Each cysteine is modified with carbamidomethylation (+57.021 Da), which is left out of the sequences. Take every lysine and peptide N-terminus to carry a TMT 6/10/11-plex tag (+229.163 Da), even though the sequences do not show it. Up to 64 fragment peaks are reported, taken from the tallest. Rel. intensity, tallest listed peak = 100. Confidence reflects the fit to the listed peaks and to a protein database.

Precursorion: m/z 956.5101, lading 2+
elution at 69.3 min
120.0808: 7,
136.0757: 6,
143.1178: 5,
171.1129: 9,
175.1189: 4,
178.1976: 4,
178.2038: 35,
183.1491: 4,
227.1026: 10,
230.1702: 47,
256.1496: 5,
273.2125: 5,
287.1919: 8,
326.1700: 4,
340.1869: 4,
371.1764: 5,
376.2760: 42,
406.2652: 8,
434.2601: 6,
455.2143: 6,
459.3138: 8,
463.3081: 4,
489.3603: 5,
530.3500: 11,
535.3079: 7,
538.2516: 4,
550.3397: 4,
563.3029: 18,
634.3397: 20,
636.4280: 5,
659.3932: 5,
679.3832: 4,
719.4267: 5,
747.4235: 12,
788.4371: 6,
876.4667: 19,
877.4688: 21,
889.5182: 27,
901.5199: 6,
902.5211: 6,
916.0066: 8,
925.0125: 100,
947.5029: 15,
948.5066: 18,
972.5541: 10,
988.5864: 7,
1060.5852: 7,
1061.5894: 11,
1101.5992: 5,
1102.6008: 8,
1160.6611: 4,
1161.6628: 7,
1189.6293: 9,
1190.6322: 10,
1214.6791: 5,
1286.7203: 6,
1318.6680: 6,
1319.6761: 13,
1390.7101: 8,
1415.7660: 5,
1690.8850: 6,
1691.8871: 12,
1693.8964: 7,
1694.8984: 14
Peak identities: 376.2760 y1 | 287.1919 b1 | 434.2601 b2 | 563.3029 b3 | 634.3397 b4 | 747.4235 b5 | 876.4667 b6 | 947.5029 b7 | 1060.5852 b8 | 1189.6293 b9 | 1318.6680 b10 | 459.3138 y2-CH4SO | 530.3500 y3-CH4SO | 659.3932 y4-CH4SO | 788.4371 y5-CH4SO | 901.5199 y6-CH4SO | 972.5541 y7-CH4SO | 1101.5992 y8-CH4SO | 1214.6791 y9-CH4SO | 406.2652 a2 | 535.3079 a3 | 719.4267 a5 | 120.0808 immonium F | 230.1702 intact tag | 877.4688 b6 isotope | 902.5211 y6-CH4SO isotope | 1190.6322 b9 isotope
Assignment: GFEALEALEEAM(ox)K
Chance of being right: 99%
Modifications: oxidation on M12
Error: -0.5 ppm
Explained intensity: 45%
Backbone bonds with an ion: 11 of 12
Organism: Mus musculus
Precursor neutral mass: 1911.006 Da
Residues whose order the peaks leave open: A11-M12

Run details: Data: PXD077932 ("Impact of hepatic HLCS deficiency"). The biological material was derived from Mus musculus. Experimental condition: run type: fraction series; material: liver; genotype: Hlcs floxed; time: 24 h fasted; tmt mix: eGFP-injected control and iCre-injected Hlcs liver knockout; fraction: 13. The protease used was trypsin. For these measurements the instrument was Orbitrap Fusion Lumos and fragmentation was done by HCD.